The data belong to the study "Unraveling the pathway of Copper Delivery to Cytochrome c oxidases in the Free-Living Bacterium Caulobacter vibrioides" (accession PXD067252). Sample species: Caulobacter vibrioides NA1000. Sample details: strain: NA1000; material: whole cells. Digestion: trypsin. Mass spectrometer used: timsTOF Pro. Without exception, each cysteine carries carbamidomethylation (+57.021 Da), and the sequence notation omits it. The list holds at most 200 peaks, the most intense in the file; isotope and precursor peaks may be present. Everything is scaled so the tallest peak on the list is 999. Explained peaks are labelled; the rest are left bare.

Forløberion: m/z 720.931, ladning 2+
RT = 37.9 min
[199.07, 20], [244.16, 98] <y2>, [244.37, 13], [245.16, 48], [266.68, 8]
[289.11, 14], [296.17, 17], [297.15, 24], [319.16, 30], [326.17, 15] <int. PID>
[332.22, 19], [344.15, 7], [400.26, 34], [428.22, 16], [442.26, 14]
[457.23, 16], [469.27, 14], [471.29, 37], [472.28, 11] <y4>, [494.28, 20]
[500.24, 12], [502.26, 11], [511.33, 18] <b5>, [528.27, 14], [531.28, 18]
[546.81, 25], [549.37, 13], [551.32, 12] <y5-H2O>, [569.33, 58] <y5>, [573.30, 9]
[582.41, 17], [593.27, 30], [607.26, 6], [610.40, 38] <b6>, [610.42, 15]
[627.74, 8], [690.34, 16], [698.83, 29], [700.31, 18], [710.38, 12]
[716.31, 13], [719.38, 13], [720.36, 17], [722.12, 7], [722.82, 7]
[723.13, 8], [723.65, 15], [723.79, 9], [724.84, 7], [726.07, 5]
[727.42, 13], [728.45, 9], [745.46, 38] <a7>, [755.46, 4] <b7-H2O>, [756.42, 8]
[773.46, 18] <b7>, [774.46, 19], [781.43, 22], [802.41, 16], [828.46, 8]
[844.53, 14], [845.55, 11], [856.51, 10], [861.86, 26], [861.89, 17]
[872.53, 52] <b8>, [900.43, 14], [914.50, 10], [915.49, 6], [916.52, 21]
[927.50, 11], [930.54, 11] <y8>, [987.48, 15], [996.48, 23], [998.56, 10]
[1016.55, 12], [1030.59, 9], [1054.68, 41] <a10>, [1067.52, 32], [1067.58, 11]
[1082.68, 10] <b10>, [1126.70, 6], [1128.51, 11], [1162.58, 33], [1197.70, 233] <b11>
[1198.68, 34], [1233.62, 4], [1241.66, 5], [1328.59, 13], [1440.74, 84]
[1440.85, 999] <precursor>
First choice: RALGLVYVPIDPK
Confidence in the match: 0.98
Calculated mass: 1439.8500 Da | Share of listed intensity explained: 57% | Cleavages seen: 7 of 12 | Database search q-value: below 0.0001 | Organism: Caulobacter vibrioides | Measured neutral mass: 1439.847 Da